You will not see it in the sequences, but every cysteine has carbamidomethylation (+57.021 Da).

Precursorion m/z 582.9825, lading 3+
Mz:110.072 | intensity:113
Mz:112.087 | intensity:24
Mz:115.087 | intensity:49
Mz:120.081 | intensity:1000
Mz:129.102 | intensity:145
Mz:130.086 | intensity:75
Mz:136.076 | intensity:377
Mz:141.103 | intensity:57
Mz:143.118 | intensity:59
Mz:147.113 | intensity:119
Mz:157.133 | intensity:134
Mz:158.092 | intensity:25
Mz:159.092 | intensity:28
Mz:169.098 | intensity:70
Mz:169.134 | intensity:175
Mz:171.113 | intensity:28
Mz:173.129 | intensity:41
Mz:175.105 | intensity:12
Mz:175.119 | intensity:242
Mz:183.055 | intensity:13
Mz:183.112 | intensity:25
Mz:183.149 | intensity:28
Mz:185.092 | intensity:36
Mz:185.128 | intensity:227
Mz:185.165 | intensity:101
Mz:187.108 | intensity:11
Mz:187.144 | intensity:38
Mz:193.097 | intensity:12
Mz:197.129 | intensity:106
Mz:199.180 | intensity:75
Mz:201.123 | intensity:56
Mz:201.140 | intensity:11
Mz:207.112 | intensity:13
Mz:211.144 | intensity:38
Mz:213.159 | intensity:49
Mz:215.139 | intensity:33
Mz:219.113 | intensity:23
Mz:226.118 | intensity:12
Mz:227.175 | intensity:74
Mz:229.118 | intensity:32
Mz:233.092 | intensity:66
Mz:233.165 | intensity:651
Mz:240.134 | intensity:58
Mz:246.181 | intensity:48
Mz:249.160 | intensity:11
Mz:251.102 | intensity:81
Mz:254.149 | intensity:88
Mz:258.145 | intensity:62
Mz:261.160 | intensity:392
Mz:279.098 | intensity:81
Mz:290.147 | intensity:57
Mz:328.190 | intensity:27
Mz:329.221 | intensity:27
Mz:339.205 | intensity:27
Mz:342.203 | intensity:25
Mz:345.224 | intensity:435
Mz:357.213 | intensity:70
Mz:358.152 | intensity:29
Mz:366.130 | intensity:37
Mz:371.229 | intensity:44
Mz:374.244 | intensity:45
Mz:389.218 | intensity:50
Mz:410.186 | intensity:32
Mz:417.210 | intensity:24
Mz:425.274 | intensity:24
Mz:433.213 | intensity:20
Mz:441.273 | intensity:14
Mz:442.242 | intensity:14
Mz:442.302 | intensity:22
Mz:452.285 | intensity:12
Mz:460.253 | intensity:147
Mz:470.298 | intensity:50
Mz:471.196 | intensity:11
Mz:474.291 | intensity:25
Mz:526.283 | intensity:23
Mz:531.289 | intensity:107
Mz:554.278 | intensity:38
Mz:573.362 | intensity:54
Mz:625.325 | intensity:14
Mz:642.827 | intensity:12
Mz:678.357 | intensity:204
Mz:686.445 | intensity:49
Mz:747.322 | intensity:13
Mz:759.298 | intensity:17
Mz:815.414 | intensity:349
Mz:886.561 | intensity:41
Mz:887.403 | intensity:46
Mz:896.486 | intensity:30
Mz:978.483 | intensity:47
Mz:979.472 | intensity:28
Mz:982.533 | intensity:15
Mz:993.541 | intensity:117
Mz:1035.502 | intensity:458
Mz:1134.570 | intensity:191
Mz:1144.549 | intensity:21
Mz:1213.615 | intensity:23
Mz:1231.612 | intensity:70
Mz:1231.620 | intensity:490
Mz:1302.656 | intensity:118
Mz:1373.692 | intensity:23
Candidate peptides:
1. FLLAAPVGYHFAN(deam)GIR (99%)
Chemical formula: C84H123N21O20 | Calculated mass: 1745.9253 Da | Mass error: +0.2 ppm | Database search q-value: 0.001 | Observed mass: 1745.926 Da | Order not shown by the fragments: F1-L2, G14-I15
Fragment annotation: 120.08 (Imm-F); 233.17 (a(2)); 1231.62 (y(11)); 1035.50 (y(9)); 345.22 (y(3)); 261.16 (b(2)); 136.08 (Imm-Y); 815.41 (y(7)); 175.12 (y(1)); 185.13 (int. LA); 678.36 (y(6)); 1134.57 (y(10)); 169.13 (int. PV-CO); 460.25 (y(4)); 157.13 (int. LA-CO); 1302.66 (y(12)); 110.07 (Imm-H); 531.29 (y(5)); 197.13 (int. PV); 254.15 (int. PVG); 199.18 (int. LL-CO); 227.18 (int. LL); 169.10 (int. AP); 143.12 (int. GI-CO); 240.13 (int. AAP); 141.10 (int. AP-CO); 978.48 (y(8)); 374.24 (b(3)); 358.15 (int. GYH); 171.11 (int. GI); 339.21 (int. AAPV); 158.09 (y(1)-NH3); 112.09 (Imm-R-NH3); 219.11 (int. FA); 1373.69 (y(13)); 442.24 (y(4)-H2O); 471.20 (int. HFAN(deam))

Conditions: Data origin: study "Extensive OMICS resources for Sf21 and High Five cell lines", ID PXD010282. Species listed for the study: Spodoptera frugiperda and Trichoplusia ni. Recorded for this sample: strain: Sf21; material: cells; extract: tryptic peptides, high pH reversed-phase prefractionated; method: MaxQuant Andromeda peak list, HCD FTMS. The enzyme used for digestion was trypsin. Fragments with a clear isotope pattern were recalculated as singly charged ions.